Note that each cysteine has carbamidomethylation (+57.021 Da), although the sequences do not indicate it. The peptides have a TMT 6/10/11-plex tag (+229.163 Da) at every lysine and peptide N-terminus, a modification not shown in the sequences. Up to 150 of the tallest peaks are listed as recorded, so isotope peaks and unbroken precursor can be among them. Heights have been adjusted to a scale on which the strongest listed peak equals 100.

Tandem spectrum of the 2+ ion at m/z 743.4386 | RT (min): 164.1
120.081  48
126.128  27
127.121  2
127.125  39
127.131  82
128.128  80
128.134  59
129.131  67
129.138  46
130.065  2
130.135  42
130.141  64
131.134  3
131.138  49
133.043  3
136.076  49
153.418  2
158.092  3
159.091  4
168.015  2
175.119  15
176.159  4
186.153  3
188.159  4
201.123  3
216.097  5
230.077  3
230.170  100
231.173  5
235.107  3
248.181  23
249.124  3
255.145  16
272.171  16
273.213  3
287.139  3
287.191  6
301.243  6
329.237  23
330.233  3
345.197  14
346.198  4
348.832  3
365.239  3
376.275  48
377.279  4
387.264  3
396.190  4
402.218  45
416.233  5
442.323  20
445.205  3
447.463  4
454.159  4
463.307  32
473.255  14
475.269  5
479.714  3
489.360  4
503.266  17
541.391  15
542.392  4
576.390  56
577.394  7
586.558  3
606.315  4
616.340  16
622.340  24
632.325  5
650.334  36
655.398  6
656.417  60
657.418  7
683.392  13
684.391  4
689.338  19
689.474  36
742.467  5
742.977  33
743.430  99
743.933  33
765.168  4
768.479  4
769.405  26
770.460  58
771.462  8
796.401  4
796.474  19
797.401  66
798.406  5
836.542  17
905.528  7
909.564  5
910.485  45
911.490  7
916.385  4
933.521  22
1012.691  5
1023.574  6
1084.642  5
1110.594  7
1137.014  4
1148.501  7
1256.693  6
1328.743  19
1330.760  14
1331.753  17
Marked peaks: imm. F = 120.081, tag reporter = 126.128, tag reporter = 127.121, tag reporter = 127.125, tag reporter = 127.131, tag reporter = 128.128, tag reporter = 128.134, tag reporter = 129.131, tag reporter = 129.138, tag reporter = 130.135, tag reporter = 130.141, tag reporter = 131.134, tag reporter = 131.138, whole tag = 230.170, whole tag isotope = 231.173, b(1)+ = 287.191, y(1)+ = 376.275, y(1)+ isotope = 377.279, internal TFF = 396.190, b(2)+ = 402.218, y(2)+ = 463.307, a(3)+ = 475.269, b(3)+ = 503.266, y(3)+ = 576.390, y(3)+ isotope = 577.394, a(4)+ = 622.340, b(4)-H2O+ = 632.325, b(4)+ = 650.334, y(4)+ = 689.474, a(5)+ = 769.405, b(5)+ = 797.401, b(5)+ isotope = 798.406, y(5)+ = 836.542, b(6)+ = 910.485, b(6)+ isotope = 911.490, b(7)+ = 1023.574, b(8)+ = 1110.594
Proposed sequence: GDTFFIISK [confident, 99%]
Molecular formula: C65[13C]8H114N12[15N]2O18; Calculated monoisotopic mass: 1484.8645 Da; Matched intensity: 60%; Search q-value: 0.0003; Protein: cGMP-dependent protein kinase 1 (PRKG1, Q13976); Organism: Homo sapiens; Observed mass: 1484.863 Da; Order not shown by the fragments: none
Another precursor seems to contribute: DAGPLLISLK, 2+, precursor 742.97. Ions: b(2)+ = 416.233, b(3)+ = 473.255, y(2)+ = 489.360, b(5)+ = 683.392, b(6)+ = 796.474, b(7)+ = 909.564, y(7)+ = 1012.691

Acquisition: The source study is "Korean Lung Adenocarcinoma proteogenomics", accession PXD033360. The sample analysed here came from Homo sapiens. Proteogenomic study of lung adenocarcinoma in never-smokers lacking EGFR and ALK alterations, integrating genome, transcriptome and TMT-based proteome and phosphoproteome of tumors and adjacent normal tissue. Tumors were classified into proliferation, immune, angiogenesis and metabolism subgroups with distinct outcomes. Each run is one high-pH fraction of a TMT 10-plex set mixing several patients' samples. The sample: material: lung tissue; clinical group: never-smoker lung adenocarcinoma without EGFR or ALK alteration; extract: tryptic peptides, high-pH reversed-phase fraction, global proteome; fraction: 18. The proteins had been digested by trypsin. MS2 spectra: HCD, acquired on Q Exactive.